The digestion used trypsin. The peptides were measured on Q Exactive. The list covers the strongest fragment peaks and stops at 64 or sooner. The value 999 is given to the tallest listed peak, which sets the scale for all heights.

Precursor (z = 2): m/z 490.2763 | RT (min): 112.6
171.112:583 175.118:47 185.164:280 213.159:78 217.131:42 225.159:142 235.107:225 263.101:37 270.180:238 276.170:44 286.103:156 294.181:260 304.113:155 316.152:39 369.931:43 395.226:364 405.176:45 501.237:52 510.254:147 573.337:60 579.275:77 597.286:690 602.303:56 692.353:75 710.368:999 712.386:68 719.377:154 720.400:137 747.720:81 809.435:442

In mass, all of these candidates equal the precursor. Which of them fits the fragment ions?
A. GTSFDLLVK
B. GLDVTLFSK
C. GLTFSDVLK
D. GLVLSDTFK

D, which is GLVLSDTFK. The b and y ions that match come to 0 for A, 2 for B, 2 for C and 8 for D.

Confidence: almost certain
Matched peaks:
- 710.368: y6
- 597.286: y5
- 171.112: b2
- 809.435: y7
- 395.226: y3
- 185.164: int LV-28
- 294.181: y2
- 270.180: b3
- 286.103: int SDT-18
- 304.113: int SDT
- 510.254: y4
- 213.159: int LV
- 579.275: y5-18
- 692.353: y6-18
- 276.170: y2-18